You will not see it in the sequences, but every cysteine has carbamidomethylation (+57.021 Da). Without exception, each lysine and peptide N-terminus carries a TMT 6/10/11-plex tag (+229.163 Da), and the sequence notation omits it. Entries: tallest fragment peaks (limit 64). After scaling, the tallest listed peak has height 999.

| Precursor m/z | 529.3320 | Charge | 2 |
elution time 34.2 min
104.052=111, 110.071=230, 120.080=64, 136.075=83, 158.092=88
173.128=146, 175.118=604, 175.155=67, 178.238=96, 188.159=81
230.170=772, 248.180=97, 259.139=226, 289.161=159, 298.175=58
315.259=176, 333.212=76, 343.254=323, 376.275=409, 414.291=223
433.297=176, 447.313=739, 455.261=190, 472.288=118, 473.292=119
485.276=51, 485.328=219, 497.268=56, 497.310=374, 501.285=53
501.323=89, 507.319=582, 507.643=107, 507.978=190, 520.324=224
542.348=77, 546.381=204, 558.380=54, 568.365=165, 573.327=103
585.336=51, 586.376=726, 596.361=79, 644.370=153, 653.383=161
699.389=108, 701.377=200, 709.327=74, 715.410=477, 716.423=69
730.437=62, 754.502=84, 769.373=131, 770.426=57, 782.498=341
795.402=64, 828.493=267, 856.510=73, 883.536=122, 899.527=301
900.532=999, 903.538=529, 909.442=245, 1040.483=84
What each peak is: y1 +R (175.12), y4 +PVT (472.29), y6 +AT (644.37), y7 +A (715.41), b1 +L (343.25), b2 +A (414.29), b3 +A (485.33), b4 +T (586.38), b6 +PV (782.50), b7 +T (883.54), y1-NH3 (158.09), y2-NH3 (259.14), y4-NH3 (455.26), b4-H2O (568.37), a1 (315.26), a4 (558.38), a6 (754.50), precursor-H2O^2 (520.32), int(TPV) (298.18), tag ion (230.17), y7 M+1 (716.42)
Top hit: LAATPVTR, probability 99%
Molecular formula: C44[13C]4H85N12[15N]O13 | Calculated monoisotopic mass: 1056.6494 Da | Mass error: +0.0 ppm | Share of listed intensity explained: 40%

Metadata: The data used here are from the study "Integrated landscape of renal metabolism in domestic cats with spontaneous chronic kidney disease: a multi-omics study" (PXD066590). The analysed material came from Felis catus. Sample details: material: kidney cortex. Proteolytic enzyme: trypsin. Instrument for these spectra: Orbitrap Fusion Lumos.